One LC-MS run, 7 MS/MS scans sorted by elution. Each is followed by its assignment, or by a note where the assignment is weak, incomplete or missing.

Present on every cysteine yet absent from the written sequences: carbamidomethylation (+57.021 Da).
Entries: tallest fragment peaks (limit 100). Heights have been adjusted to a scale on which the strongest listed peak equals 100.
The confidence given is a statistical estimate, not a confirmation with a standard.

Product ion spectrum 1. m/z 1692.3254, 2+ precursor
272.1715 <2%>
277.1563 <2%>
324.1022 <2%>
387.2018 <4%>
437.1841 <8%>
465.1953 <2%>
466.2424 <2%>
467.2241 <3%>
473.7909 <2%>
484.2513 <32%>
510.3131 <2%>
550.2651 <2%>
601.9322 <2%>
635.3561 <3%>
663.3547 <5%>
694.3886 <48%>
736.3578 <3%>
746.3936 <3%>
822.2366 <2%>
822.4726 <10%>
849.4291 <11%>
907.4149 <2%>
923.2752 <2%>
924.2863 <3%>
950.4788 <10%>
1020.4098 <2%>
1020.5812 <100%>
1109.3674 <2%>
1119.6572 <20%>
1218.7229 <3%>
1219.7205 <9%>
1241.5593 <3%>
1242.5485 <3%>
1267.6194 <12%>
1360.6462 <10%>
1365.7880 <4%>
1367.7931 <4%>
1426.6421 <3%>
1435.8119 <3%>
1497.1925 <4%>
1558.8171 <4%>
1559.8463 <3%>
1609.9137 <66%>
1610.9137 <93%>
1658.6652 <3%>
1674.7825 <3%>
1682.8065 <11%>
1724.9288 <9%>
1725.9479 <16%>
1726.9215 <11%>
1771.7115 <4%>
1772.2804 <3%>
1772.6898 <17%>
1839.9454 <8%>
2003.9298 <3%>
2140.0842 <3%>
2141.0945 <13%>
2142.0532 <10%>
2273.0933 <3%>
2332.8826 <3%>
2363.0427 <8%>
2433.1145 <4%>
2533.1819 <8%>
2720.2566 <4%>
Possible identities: {"LLYCLWTCMGQDDDPFFVVPTKPLPPDR at M+3": "very strong, 98%"}
Chemical formula: C155H230N36O43S3; Neutral mass: 3382.636 Da (M+3 peak)
Fragment matches: {"387.2018": "y3 +PDR", "484.2513": "y4 +P", "694.3886": "y6 +PL", "822.4726": "y7 +K", "1020.5812": "y9 +PT", "1119.6572": "y10 +V", "1218.7229": "y11 +V", "1365.7880": "y12 +F", "1609.9137": "y14 +PF", "1724.9288": "y15 +D", "1839.9454": "y16 +D", "2140.0842": "y19 +GQD", "550.2651": "b4", "663.3547": "b5 +L", "849.4291": "b6 +W", "950.4788": "b7 +T", "1241.5593": "b9 +CM", "1426.6421": "b11 +GQ", "1771.7115": "b14 +DDD", "466.2424": "y4-H2O", "467.2241": "y4-NH3", "635.3561": "a5", "277.1563": "internal-LY", "324.1022": "internal-YC", "437.1841": "internal-LYC", "1219.7205": "y11 iso1", "1610.9137": "y14 iso1", "2141.0945": "y19 iso1"}

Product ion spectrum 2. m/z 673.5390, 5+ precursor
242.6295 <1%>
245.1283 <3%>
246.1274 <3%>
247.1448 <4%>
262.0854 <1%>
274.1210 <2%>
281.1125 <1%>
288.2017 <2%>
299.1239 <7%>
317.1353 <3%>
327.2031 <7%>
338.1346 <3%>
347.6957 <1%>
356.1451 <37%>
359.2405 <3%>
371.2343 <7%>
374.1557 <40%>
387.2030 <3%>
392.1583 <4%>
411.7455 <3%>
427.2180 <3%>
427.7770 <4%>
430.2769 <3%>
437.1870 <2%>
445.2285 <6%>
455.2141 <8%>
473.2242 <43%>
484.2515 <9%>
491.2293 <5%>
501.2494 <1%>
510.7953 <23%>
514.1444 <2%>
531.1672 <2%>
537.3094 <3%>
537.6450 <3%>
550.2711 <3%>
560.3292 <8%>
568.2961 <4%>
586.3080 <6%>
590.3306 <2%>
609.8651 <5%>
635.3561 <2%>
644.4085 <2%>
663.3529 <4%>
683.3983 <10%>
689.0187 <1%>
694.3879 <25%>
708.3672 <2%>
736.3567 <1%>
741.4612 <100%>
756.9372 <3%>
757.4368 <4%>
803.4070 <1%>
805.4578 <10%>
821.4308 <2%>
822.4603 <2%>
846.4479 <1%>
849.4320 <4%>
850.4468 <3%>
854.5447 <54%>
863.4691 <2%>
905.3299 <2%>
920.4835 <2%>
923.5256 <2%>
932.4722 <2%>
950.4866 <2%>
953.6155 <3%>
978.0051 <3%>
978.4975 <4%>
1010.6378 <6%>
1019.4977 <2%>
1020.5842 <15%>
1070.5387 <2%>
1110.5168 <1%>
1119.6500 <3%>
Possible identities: {"LLYCLWTCLGQDDDPFFVVPTKPLPPDR at M+1": "very strong, 99%"}
Chemical formula: C156H232N36O43S2; Neutral mass: 3362.659 Da (M+1 peak)
Fragment matches: {"387.2030": "y3 +PDR", "484.2515": "y4 +P", "242.6295": "y4^2", "694.3879": "y6 +PL", "347.6957": "y6^2", "411.7455": "y7^2 +K", "923.5256": "y8 +T", "1020.5842": "y9 +P", "510.7953": "y9^2", "1119.6500": "y10 +V", "560.3292": "y10^2", "609.8651": "y11^2 +V", "683.3983": "y12^2 +F", "756.9372": "y13^2 +F", "805.4578": "y14^2 +P", "537.3094": "y14^3", "920.4835": "y16^2 +DD", "978.0051": "y17^2 +D", "1070.5387": "y19^2 +GQ", "550.2711": "b4", "663.3529": "b5 +L", "849.4320": "b6 +W", "950.4866": "b7 +T", "1110.5168": "b8 +C", "932.4722": "b7-H2O", "635.3561": "a5", "327.2031": "internal-PTK", "437.1870": "internal-LYC", "590.3306": "internal-PFFVV", "537.6450": "y14^3 iso1", "757.4368": "y13^2 iso1"}

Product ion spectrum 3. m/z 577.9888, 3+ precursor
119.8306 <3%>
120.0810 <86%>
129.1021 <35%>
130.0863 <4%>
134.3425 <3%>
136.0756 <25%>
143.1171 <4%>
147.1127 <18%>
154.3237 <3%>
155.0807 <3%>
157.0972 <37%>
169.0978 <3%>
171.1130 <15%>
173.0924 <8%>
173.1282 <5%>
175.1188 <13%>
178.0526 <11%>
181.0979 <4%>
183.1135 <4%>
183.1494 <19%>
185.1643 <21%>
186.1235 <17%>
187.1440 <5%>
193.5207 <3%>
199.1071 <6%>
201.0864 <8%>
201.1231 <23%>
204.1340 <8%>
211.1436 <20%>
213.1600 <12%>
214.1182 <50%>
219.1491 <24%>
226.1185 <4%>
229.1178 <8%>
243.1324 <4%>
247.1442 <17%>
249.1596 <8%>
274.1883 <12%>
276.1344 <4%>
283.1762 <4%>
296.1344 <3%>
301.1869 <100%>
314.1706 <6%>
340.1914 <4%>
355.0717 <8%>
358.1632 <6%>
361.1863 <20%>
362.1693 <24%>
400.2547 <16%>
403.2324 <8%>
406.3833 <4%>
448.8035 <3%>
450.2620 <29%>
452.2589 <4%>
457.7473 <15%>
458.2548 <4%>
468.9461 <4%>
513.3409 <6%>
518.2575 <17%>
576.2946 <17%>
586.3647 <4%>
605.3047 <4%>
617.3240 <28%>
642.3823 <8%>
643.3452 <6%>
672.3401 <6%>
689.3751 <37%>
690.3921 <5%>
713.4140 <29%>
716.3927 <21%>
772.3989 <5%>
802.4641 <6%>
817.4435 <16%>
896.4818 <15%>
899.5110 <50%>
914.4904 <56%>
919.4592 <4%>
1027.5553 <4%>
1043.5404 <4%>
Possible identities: {"VLLGMEEFVAELVPGK at M+1": "very strong, 99%"}
Chemical formula: C80H131N17O23S; Protein match: Non-canonical purine NTP phosphatase/PRRC1 domain-containing protein (NEMVEDRAFT_v1g112761, A7SBY1); Residues: 108-123; Neutral mass: 1730.945 Da (M+1 peak)
Fragment matches: {"147.1127": "y1 +K", "204.1340": "y2 +G", "301.1869": "y3 +P", "400.2547": "y4 +V", "513.3409": "y5 +L", "642.3823": "y6 +E", "713.4140": "y7 +A", "213.1600": "b2 +VL", "643.3452": "b6", "772.3989": "b7 +E", "919.4592": "b8 +F", "129.1021": "y1-H2O", "130.0863": "y1-NH3", "186.1235": "y2-H2O", "283.1762": "y3-H2O", "185.1643": "a2", "314.1706": "internal-AEL", "120.0810": "immonium F"}

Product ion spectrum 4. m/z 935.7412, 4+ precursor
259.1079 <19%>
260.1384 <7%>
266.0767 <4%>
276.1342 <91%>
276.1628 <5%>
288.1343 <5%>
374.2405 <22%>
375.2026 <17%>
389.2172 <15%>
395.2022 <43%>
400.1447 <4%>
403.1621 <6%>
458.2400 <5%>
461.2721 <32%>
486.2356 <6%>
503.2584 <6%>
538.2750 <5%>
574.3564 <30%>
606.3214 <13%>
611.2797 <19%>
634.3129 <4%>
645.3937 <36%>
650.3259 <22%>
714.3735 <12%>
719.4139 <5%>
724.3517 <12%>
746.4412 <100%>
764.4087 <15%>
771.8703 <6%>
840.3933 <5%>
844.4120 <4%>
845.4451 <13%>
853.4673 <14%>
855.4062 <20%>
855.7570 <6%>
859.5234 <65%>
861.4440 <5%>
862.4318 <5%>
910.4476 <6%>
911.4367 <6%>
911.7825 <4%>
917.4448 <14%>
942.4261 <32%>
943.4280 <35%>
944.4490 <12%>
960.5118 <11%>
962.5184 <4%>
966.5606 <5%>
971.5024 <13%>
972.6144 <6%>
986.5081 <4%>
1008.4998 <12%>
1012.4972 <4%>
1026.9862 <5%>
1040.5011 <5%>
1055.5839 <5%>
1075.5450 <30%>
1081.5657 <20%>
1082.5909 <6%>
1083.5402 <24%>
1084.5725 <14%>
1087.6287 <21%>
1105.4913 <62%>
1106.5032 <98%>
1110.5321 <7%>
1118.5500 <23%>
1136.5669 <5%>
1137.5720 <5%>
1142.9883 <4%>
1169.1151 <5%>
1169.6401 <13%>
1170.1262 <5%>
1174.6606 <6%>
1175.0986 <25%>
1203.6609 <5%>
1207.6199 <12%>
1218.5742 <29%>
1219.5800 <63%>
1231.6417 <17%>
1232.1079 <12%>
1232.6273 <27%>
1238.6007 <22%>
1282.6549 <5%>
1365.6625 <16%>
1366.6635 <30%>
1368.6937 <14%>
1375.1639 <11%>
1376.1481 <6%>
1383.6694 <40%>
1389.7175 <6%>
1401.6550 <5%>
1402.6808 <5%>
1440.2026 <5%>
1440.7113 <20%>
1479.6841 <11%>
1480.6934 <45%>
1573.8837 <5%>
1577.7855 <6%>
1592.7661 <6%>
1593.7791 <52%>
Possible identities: {"KSQIQEFVDYYGTAGVQHIALNTSDIITAISNLK at M+2": "very strong, 98%"}
Chemical formula: C167H265N43O54; Protein match: HNF-HNF class homeobox protein (Q0ZRG4); Residues: 741-774; Neutral mass: 3738.936 Da (M+2 peak)
Fragment matches: {"374.2405": "y3 +NLK", "461.2721": "y4 +S", "574.3564": "y5 +I", "645.3937": "y6 +A", "746.4412": "y7 +T", "859.5234": "y8 +I", "972.6144": "y9 +I", "1087.6287": "y10 +D", "1174.6606": "y11 +S", "1573.8837": "y15", "1389.7175": "y26^2", "714.3735": "b6", "861.4440": "b7 +F", "960.5118": "b8 +V", "1075.5450": "b9 +D", "538.2750": "b9^2", "1238.6007": "b10 +Y", "1401.6550": "b11 +Y", "844.4120": "b15^2", "1118.5500": "b20^2", "1175.0986": "b21^2 +L", "1232.1079": "b22^2 +N", "1282.6549": "b23^2 +T", "1383.6694": "b25^2 +SD", "1440.2026": "b26^2 +I", "771.8703": "b13-NH3^2", "1375.1639": "b25-NH3^2", "1440.7113": "b26^2 iso1"}

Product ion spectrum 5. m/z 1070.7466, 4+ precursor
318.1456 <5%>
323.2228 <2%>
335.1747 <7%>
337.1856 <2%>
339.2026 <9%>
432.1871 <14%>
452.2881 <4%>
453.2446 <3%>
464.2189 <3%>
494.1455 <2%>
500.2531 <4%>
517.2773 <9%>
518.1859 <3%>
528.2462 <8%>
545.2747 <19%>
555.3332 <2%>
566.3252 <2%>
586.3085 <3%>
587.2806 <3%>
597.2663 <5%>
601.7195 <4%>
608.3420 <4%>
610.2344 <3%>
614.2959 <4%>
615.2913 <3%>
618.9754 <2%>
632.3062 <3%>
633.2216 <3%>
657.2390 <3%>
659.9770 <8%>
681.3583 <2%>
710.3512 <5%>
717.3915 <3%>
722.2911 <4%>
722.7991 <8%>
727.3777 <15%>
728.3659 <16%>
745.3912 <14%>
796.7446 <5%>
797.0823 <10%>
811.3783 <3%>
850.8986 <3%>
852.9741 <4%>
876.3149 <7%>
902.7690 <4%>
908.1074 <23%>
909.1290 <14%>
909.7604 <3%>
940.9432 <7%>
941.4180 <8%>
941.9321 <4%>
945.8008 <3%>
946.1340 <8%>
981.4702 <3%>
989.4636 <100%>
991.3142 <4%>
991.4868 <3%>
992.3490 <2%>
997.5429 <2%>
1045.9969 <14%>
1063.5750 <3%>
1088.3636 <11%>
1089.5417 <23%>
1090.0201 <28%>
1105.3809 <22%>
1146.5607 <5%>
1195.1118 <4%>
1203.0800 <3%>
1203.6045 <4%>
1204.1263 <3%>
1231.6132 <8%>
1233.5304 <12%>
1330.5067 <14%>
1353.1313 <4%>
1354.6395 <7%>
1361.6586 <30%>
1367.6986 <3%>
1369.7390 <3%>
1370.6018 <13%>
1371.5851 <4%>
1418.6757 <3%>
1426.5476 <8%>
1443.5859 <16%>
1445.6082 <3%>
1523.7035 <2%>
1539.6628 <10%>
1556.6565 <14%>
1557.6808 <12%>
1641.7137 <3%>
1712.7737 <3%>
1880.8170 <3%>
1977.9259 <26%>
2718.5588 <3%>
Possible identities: {"WSDEDGWDNPQIIPYGNLSLPPAASALHYGLECFEGMK at M+2": "very strong, 99%"}
Chemical formula: C193H277N47O60S2; Neutral mass: 4278.957 Da (M+2 peak)
Fragment matches: {"335.1747": "y3 +GMK", "464.2189": "y4 +E", "1233.5304": "y10", "1370.6018": "y11 +H", "1641.7137": "y14 +SAL", "1712.7737": "y15 +A", "940.9432": "y17^2 +PA", "1977.9259": "y18 +P", "989.4636": "y18^2", "659.9770": "y18^3", "1045.9969": "y19^2 +L", "1089.5417": "y20^2 +S", "1203.0800": "y22^2 +NL", "1231.6132": "y23^2 +G", "1361.6586": "y25^2 +PY", "908.1074": "y25^3", "945.8008": "y26^3 +I", "518.1859": "b4", "633.2216": "b5 +D", "876.3149": "b7 +GW", "1105.3809": "b9 +DN", "1330.5067": "b11 +PQ", "1443.5859": "b12 +I", "1556.6565": "b13 +I", "318.1456": "y3-NH3", "1353.1313": "y25-NH3^2", "1088.3636": "b9-NH3", "1426.5476": "b12-NH3", "1539.6628": "b13-NH3", "337.1856": "internal-PPAA", "339.2026": "internal-PQI", "432.1871": "internal-PYGN", "452.2881": "internal-PQII", "453.2446": "internal-NPQI", "545.2747": "internal-PYGNL", "632.3062": "internal-PYGNLS", "946.1340": "y26^3 iso1"}

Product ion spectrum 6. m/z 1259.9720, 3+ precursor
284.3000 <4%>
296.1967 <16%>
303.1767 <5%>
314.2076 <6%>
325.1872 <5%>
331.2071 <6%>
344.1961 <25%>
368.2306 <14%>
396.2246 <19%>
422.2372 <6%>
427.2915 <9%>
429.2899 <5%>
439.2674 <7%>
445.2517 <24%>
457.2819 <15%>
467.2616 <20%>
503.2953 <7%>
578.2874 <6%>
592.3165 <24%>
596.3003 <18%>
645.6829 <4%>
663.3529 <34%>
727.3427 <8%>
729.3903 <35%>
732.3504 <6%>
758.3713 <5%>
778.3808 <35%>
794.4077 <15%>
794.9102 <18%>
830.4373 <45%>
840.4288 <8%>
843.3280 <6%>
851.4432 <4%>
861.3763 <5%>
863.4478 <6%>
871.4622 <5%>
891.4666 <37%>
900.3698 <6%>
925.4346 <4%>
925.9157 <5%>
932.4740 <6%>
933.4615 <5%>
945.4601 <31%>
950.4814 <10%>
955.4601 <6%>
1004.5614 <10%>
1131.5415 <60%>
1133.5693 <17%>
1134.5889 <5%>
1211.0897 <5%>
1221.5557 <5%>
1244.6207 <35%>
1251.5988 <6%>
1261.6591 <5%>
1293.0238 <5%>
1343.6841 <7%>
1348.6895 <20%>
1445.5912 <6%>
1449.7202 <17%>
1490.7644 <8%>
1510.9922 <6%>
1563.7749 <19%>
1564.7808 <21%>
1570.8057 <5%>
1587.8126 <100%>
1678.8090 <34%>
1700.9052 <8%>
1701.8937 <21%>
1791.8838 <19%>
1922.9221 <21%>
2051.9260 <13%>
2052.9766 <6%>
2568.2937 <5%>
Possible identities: {"VTIISDSFSPDN[Deamidated]TTDGAAGILLPFVLWDTPESLQR at M+1": "weak, 50%", "VTIISDSFSPDNTTDGAAGILLPFVLWDTPESLQR at M+2": "weak, 40%"}
A deamidated peptide is hard to tell from a heavier isotope of the unmodified one.
Protein match: FAD dependent oxidoreductase domain-containing protein (NEMVEDRAFT_v1g165808, A7S323); Residues: 33-67; Neutral mass: 3776.894 Da (M+1 peak)
Fragment matches (best match): {"303.1767": "y2 +QR", "503.2953": "y4 +SL", "729.3903": "y6 +PE", "830.4373": "y7 +T", "945.4601": "y8 +D", "1131.5415": "y9 +W", "1244.6207": "y10 +L", "1343.6841": "y11 +V", "1490.7644": "y12 +F", "1587.8126": "y13 +P", "794.4077": "y13^2", "1700.9052": "y14 +L", "314.2076": "b3 +VTI", "427.2915": "b4 +I", "863.4478": "b8", "950.4814": "b9 +S", "663.3529": "y11-H2O^2", "1570.8057": "y13-NH3", "296.1967": "b3-H2O", "932.4740": "b9-H2O", "344.1961": "internal-PFV", "457.2819": "internal-LPFV", "794.9102": "y13^2 iso1"}

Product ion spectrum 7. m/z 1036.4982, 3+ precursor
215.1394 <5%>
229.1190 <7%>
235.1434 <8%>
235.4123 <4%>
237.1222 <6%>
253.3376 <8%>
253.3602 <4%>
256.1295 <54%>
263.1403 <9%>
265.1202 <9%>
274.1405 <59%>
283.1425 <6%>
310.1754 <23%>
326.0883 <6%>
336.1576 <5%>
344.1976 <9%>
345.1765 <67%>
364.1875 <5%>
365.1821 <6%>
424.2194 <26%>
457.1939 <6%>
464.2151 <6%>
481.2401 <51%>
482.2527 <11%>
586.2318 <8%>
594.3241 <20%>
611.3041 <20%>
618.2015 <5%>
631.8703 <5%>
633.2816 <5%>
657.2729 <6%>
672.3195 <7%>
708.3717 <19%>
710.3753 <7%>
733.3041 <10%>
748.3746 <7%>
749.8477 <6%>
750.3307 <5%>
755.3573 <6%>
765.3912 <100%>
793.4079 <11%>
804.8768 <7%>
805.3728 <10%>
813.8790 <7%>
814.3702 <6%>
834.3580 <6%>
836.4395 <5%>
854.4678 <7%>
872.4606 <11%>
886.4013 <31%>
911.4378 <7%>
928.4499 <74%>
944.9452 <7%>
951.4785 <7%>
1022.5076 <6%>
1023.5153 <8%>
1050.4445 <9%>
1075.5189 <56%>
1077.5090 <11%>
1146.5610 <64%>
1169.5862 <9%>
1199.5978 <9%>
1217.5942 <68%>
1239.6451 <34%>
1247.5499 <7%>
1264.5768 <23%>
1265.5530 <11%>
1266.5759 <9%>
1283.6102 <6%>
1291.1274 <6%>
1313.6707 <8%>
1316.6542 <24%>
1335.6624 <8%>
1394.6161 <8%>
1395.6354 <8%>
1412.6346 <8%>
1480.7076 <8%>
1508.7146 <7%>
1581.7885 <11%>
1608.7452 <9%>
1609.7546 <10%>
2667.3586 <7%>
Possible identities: {"SSVAPTEEEFTSFLTYVAAFYGNIGNYK at M+2": "very strong, 99%"}
Chemical formula: C144H205N31O46; Protein match: Dipeptidyl peptidase 3 (dpp3, A7RZW4); Residues: 87-114; Neutral mass: 3106.473 Da (M+2 peak)
Fragment matches: {"310.1754": "y2 +YK", "424.2194": "y3 +N", "481.2401": "y4 +G", "594.3241": "y5 +I", "708.3717": "y6 +N", "765.3912": "y7 +G", "928.4499": "y8 +Y", "1075.5189": "y9 +F", "1146.5610": "y10 +A", "1217.5942": "y11 +A", "1316.6542": "y12 +V", "274.1405": "b3 +SSV", "345.1765": "b4 +A", "672.3195": "b7 +PTE", "1265.5530": "b12", "1412.6346": "b13 +F", "464.2151": "y4-NH3", "256.1295": "b3-H2O", "1247.5499": "b12-H2O", "1394.6161": "b13-H2O", "1608.7452": "b15-H2O", "215.1394": "internal-LT", "235.1434": "internal-YV-CO", "237.1222": "internal-TY-CO", "263.1403": "internal-YV", "265.1202": "internal-TY", "336.1576": "internal-FTS", "364.1875": "internal-TYV", "457.1939": "internal-PTEE", "586.2318": "internal-PTEEE", "733.3041": "internal-PTEEEF", "1609.7546": "b15-H2O iso1"}

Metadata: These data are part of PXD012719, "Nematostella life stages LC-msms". Sampled organism(s): Nematostella vectensis. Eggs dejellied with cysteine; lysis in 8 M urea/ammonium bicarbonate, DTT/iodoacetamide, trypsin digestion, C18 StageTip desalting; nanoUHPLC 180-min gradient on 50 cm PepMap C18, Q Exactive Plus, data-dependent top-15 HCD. The peptides result from digestion with trypsin. Fragmentation used: HCD.